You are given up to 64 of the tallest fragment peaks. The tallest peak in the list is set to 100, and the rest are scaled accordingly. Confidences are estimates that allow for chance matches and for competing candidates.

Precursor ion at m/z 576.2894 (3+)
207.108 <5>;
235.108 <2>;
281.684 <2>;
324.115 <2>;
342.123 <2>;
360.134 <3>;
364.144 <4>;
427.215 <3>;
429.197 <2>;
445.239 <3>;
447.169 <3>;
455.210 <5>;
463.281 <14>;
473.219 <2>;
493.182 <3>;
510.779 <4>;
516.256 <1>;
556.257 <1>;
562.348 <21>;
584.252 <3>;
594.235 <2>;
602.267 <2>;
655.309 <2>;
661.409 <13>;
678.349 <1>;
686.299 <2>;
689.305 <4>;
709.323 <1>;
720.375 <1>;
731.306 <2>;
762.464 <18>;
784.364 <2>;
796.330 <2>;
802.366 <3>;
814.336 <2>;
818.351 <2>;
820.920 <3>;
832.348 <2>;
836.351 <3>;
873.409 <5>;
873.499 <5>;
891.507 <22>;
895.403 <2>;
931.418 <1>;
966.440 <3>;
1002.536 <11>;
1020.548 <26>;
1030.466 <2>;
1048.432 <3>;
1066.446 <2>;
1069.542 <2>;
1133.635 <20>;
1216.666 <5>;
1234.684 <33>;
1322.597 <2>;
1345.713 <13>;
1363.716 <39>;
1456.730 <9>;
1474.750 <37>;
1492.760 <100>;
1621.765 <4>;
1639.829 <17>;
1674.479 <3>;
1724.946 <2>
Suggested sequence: SFEETLEETVVSTKK
Match confidence: 0.99
Runners-up: none in contention
Formula: C75H123N17O29 | Calculated monoisotopic mass: 1725.8673 Da | Error: -12.1 ppm | Explained intensity: 84% | Bonds covered: 11 of 14 | From protein: Alpha-internexin (Ina, P23565) | Protein positions: 474-488 | Species: Rattus norvegicus | Precursor neutral mass: 1725.846 Da
Assignments:
207.108 <5> "a2";
235.108 <2> "b2";
281.684 <2> "y5++";
324.115 <2> "unassigned";
342.123 <2> "int(EET-H2O)";
360.134 <3> "int(EET)";
364.144 <4> "b3";
427.215 <3> "unassigned";
429.197 <2> "unassigned";
445.239 <3> "unassigned";
447.169 <3> "unassigned";
455.210 <5> "unassigned";
463.281 <14> "y4";
473.219 <2> "int(EETL)";
493.182 <3> "b4";
510.779 <4> "y9++";
516.256 <1> "unassigned";
556.257 <1> "unassigned";
562.348 <21> "y5";
584.252 <3> "unassigned";
594.235 <2> "b5";
602.267 <2> "unassigned";
655.309 <2> "unassigned";
661.409 <13> "y6";
678.349 <1> "unassigned";
686.299 <2> "unassigned";
689.305 <4> "b6-H2O";
709.323 <1> "unassigned";
720.375 <1> "unassigned";
731.306 <2> "unassigned";
762.464 <18> "y7";
784.364 <2> "unassigned";
796.330 <2> "unassigned";
802.366 <3> "unassigned";
814.336 <2> "unassigned";
818.351 <2> "b7-H2O";
820.920 <3> "unassigned";
832.348 <2> "unassigned";
836.351 <3> "b7";
873.409 <5> "unassigned";
873.499 <5> "y8-H2O";
891.507 <22> "y8";
895.403 <2> "unassigned";
931.418 <1> "unassigned";
966.440 <3> "unassigned";
1002.536 <11> "y9-H2O";
1020.548 <26> "y9";
1030.466 <2> "unassigned";
1048.432 <3> "b9-H2O";
1066.446 <2> "b9";
1069.542 <2> "unassigned";
1133.635 <20> "y10";
1216.666 <5> "y11-H2O";
1234.684 <33> "y11";
1322.597 <2> "unassigned";
1345.713 <13> "y12-H2O";
1363.716 <39> "y12";
1456.730 <9> "unassigned";
1474.750 <37> "y13-H2O";
1492.760 <100> "y13";
1621.765 <4> "unassigned";
1639.829 <17> "y14";
1674.479 <3> "unassigned";
1724.946 <2> "unassigned"

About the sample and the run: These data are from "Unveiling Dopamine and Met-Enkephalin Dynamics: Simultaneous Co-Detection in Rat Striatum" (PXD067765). The analysed material came from Rattus norvegicus. Recorded for this sample: material: striatal slice releasate; extract: C18 microbead capture. The experiment did not involve protease digestion of the sample. Spectrometer: timsTOF Pro 2.